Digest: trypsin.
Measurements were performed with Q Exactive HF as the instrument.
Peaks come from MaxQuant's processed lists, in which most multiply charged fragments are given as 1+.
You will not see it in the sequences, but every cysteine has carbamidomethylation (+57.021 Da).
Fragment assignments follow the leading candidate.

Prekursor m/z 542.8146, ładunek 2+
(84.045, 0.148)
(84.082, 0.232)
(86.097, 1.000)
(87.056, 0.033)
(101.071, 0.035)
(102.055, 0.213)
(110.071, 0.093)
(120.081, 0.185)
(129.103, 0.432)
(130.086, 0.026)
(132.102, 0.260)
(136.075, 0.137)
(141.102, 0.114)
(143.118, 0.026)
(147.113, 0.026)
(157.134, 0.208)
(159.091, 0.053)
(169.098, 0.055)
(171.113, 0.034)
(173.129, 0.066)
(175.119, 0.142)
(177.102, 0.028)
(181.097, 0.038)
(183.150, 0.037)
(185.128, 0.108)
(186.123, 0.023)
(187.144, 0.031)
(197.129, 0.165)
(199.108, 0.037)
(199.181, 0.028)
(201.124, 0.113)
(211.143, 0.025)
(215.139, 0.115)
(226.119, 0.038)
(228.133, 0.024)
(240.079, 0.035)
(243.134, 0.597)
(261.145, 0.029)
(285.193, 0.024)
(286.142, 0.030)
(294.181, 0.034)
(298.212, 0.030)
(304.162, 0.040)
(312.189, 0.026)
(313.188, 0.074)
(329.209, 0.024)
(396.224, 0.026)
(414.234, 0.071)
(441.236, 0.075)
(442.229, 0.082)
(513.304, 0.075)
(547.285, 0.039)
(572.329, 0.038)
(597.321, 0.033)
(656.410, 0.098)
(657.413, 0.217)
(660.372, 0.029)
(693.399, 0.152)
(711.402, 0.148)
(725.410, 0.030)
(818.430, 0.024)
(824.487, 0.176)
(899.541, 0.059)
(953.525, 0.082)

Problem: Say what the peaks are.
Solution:
imm E-18	84.05
imm K-17	84.08
imm L/I	86.10
imm E	102.06
y1	132.10
b2-17	211.14
y2-18	243.13
y2	261.15
b3	285.19
GVE internal	286.14
PTL-18 internal	294.18
PTL internal	312.19
KGVE internal	414.23
EPTL internal	441.24
b5	513.30
y5	572.33
b7-18	693.40
b7	711.40
b8	824.49
b9	953.53

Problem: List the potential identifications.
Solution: VKGVEPTLEL (95%)

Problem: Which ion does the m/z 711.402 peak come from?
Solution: m/z 711.402 is labelled b7, which refers to the first 7 residues (VKGVEPT), charge 1+.

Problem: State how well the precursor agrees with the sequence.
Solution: Error -2.7 ppm vs. calculated m/z 542.8161.